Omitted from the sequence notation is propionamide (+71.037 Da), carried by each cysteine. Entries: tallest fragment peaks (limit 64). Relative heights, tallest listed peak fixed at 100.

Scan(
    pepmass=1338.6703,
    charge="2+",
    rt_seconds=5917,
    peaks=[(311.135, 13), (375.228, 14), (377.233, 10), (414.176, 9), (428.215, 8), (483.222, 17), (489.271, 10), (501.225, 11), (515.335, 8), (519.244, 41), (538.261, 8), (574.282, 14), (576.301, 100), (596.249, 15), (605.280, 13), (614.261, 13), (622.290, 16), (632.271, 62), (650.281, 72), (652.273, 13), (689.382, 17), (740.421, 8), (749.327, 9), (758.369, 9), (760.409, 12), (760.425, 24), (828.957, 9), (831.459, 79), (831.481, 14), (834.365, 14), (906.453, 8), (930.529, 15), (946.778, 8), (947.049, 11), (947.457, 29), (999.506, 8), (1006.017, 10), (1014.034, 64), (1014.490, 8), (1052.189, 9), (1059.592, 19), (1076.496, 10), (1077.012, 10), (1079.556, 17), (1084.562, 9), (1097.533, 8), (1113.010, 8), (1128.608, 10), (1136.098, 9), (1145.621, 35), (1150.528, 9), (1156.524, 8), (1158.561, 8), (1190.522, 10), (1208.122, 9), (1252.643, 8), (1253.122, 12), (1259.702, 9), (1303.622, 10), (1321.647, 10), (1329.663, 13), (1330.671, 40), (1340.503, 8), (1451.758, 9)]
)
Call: SSSGSLMPSLENLDLSQVAAISNDLK (confidence 99%)
Modified residues: none | Error: -2.4 ppm | Share of listed intensity explained: 61% | Bonds covered: 17 of 25 | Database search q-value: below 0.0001 | Source protein: Neurofilament light polypeptide (NEFL, P07196) | Location: 59-84 | Peptide ends: one end was not made by the enzyme | Order taken from the database: G4-S5, P8-S9, D14-L15, S16-Q17, D24-K26
Fragment matches:
576.30: y5+
831.46: y8+
650.28: b7+
1014.03: y19++
632.27: b7-H2O+
519.24: b6+
1145.62: y11+
947.46: b10+
760.43: y7+
689.38: y6+
1079.56: y20++
622.29: a7+
930.53: y9+
375.23: y3+
834.37: b9+
1329.66: precursor-H2O++
501.23: b6-H2O+
1190.52: b12+
489.27: y4+
1076.50: b11+
1128.61: y11-NH3+
1303.62: b13+
1208.12: y23++
1136.10: y21++

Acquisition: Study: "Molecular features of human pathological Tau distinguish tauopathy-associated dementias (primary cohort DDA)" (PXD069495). Sample organism: Homo sapiens. Conditions of this sample: material: cerebral cortex; clinical group: Alzheimer disease; extract: sarkosyl-insoluble fraction. Digestion: trypsin. Run on timsTOF Pro.